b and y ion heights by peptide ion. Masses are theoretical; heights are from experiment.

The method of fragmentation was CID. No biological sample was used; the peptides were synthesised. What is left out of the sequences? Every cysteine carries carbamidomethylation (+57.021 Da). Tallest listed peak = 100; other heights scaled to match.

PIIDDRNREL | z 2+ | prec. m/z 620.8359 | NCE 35
211.144 [15] "b2"
324.228 [5] "b3"
344.198 [51] "y5++"
401.712 [100] "y6++"
412.717 [3] "b7++"
417.246 [6] "y3"
439.255 [25] "b4"
459.225 [9] "y7++"
490.767 [29] "b8++"
515.767 [20] "y8++"
531.289 [15] "y4"
554.282 [52] "b5"
555.289 [58] "b9++"
572.309 [11] "y9++"
687.390 [53] "y5"
710.383 [8] "b6"
802.417 [18] "y6"
824.426 [3] "b7"
917.444 [2] "y7"
980.527 [3] "b8"
1030.528 [2] "y8"
1109.570 [2] "b9"

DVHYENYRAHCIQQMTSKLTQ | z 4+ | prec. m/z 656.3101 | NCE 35
248.124 [5] "y2"
339.195 [4] "y6++"
352.162 [7] "b3"
383.509 [2] "b9+++"
404.715 [4] "y7++"
468.745 [7] "y8++"
482.539 [14] "b11+++"
489.303 [7] "y4"
492.243 [2] "y12+++"
515.225 [14] "b4"
515.922 [4] "y13+++"
520.233 [16] "b12+++"
532.774 [11] "y9++"
539.241 [4] "b8++"
562.920 [40] "b13+++"
567.956 [7] "y14+++"
574.760 [7] "b9++"
576.335 [28] "y5"
589.316 [5] "y10++"
605.606 [82] "b14+++"
622.310 [4] "y15+++"
643.289 [37] "b10++"
644.267 [23] "b5"
649.286 [2] "b15+++"
660.324 [4] "y16+++"
669.331 [4] "y11++"
677.383 [100] "y6"
682.969 [19] "b16+++"
703.339 [7] "y17+++"
711.979 [4] "b17+++"
723.304 [40] "b11++"
737.861 [4] "y12++"
754.677 [14] "b18+++"
757.693 [14] "y18+++"
758.310 [25] "b6"
773.379 [4] "y13++"
779.846 [70] "b12++"
792.372 [23] "b19+++"
803.379 [21] "y19+++"
808.423 [47] "y7"
826.055 [89] "b20+++"
836.402 [4] "y20+++"
843.876 [61] "b13++"
851.430 [2] "y14++"
907.905 [58] "b14++"
921.374 [4] "b7"
936.482 [25] "y8"
973.425 [11] "b15++"
1023.949 [4] "b16++"
1064.541 [4] "y9"
1067.465 [4] "b17++"

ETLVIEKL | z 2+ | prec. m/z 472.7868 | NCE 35
231.098 [3] "b2"
260.197 [14] "y2"
344.182 [3] "b3"
357.742 [3] "y6++"
389.239 [44] "y3"
407.239 [5] "b7++"
408.265 [11] "y7++"
443.250 [6] "b4"
502.324 [100] "y4"
556.334 [2] "b5"
601.392 [13] "y5"
685.377 [3] "b6"
714.476 [7] "y6"
813.472 [5] "b7"
815.524 [1] "y7"